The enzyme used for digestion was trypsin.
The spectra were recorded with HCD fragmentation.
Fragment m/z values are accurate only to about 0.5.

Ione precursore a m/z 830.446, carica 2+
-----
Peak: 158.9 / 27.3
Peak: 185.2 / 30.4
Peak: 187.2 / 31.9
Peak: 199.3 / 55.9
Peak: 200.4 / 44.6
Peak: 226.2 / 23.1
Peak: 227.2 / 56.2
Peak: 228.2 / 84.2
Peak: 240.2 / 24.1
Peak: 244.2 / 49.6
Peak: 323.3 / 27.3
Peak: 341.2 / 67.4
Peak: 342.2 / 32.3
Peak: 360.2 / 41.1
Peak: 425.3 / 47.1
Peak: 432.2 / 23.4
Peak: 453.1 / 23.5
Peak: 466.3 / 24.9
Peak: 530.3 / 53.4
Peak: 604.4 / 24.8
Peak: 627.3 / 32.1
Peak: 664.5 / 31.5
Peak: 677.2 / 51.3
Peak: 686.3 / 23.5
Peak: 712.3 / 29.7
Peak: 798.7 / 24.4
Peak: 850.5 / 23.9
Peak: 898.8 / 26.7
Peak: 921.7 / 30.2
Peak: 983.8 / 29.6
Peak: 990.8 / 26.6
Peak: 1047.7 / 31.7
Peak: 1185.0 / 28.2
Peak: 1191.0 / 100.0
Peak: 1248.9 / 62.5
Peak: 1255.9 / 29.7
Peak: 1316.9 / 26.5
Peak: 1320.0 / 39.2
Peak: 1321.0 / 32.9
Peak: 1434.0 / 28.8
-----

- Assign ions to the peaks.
  228.2 -> b2; 323.3 -> b3-H2O; 341.2 -> b3; 360.2 -> y4; 530.3 -> y6; 677.2 -> y7; 983.8 -> b10; 990.8 -> y10; 1047.7 -> y11; 1248.9 -> y13; 1320.0 -> y14; 1321.0 -> y14 M+1

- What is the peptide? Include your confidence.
  NLLANSGTVLM[+15.9949]GIGAGR
ID confidence: 0.99
Could also be: none close

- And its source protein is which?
  Cell division protein FtsZ (ftsZ, Q9RWN5), residues 208 to 224.

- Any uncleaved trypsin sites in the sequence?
  It has none.